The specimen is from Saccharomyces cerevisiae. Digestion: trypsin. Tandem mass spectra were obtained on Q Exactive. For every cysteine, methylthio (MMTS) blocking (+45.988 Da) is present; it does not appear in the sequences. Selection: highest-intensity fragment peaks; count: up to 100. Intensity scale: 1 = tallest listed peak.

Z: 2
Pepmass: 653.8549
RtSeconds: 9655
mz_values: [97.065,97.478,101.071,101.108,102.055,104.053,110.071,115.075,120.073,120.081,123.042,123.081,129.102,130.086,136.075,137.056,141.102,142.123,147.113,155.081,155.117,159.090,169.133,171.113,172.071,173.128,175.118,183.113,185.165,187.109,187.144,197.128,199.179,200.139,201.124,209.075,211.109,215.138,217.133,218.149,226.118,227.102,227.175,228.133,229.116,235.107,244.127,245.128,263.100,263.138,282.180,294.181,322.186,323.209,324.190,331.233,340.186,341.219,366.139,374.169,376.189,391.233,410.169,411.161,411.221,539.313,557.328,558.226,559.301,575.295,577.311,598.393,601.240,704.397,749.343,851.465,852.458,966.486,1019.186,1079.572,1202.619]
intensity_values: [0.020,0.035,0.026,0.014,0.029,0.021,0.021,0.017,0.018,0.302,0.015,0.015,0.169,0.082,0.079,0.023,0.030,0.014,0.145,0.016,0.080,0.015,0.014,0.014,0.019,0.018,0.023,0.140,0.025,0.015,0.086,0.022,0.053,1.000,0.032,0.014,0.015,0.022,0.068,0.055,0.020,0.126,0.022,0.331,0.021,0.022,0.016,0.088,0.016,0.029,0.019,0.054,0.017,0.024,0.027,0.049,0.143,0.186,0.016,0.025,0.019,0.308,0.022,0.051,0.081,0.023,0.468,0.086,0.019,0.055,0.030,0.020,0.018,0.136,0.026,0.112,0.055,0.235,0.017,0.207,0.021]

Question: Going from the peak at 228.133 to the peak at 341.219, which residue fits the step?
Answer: Gap 113.086: leucine or isoleucine (L/I), residue mass 113.084.

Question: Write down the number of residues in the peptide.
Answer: Length: 11 residues.

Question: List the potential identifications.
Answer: NLLDFFPEIAK (firm, 99%)

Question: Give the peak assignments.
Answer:
147.11 y1
218.15 y2
331.23 y3
557.33 y5
704.40 y6
851.47 y7
966.49 y8
1079.57 y9
228.13 b2
341.22 b3
129.10 y1-H2O
130.09 y1-NH3
201.12 y2-NH3
539.31 y5-H2O
211.11 b2-NH3
323.21 b3-H2O
324.19 b3-NH3
200.14 a2
199.18 int. LL-CO
217.13 int. FP-CO
227.10 int. PE
227.18 int. LL
229.12 int. LD
235.11 int. DF-CO
245.13 int. FP
263.10 int. DF
340.19 int. PEI
374.17 int. FPE
376.19 int. LDF
410.17 int. DFF
411.22 int. PEIA
101.11 Imm-K
102.06 Imm-E
120.08 Imm-F